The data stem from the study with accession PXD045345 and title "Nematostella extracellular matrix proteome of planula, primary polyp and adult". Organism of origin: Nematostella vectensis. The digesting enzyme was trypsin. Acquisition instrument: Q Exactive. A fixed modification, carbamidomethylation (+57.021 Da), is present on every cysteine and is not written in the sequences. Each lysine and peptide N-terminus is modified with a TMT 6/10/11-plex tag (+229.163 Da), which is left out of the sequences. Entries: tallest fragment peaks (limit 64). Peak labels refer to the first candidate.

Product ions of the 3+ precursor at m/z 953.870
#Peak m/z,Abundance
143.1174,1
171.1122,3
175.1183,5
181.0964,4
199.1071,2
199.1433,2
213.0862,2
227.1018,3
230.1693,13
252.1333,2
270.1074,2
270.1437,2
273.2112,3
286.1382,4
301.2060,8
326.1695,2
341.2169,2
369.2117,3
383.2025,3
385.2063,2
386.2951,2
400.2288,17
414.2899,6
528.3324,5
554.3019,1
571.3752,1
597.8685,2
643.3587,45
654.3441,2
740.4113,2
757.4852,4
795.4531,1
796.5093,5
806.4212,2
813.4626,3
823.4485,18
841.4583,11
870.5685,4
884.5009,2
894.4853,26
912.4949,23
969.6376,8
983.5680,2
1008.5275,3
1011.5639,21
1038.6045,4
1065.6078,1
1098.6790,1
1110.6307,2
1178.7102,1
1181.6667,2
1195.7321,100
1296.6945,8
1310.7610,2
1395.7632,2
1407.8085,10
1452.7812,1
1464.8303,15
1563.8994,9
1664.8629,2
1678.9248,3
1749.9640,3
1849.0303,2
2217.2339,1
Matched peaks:
ion	m/z
y_1 +R	175.12
y_4 +PGA	400.23
y_5 +K	757.49
y_6 +L	870.57
y_7 +V	969.64
y_8 +E	1098.68
y_9 +P	1195.73
y_10 +D	1310.76
y_11 +P	1407.81
y_12 +G	1464.83
y_13 +V	1563.90
y_14 +D	1678.92
y_15 +A	1749.96
y_16 +V	1849.03
y_20	2217.23
b_1 +A	301.21
b_2 +I	414.29
b_3 +N	528.33
b_4 +D	643.36
b_5 +P	740.41
b_6 +T	841.46
b_7 +A	912.49
b_8 +V	1011.56
b_9 +V	1110.63
b_10 +A	1181.67
b_11 +D	1296.69
b_12 +V	1395.76
b_13 +G	1452.78
b_15 +PD	1664.86
y_4-NH3	383.20
y_9-NH3	1178.71
b_6-H2O	823.45
b_7-H2O	894.49
a_1	273.21
a_2	386.30
a_6	813.46
a_7	884.50
a_8	983.57
internal AV-CO	143.12
internal AV	171.11
internal PT-H2O	181.10
internal PT	199.11
internal VV	199.14
internal DP	213.09
internal PE	227.10
internal PTA-H2O	252.13
internal GPD	270.11
internal PTA	270.14
internal VAD	286.14
internal PEV	326.17
internal AVVA	341.22
internal PTAV	369.21
internal VVAD	385.21
internal PEVLK	796.51
cleaved tag	230.17
Best match: AINDPTAVVADVGPDPEVLKPGAR
ID confidence: high, 99%
PTMs: only the fixed ones
Formula: C121[13C]8H213N31[15N]2O39
Bond coverage: 21 of 23
Measured neutral mass: 2858.588 Da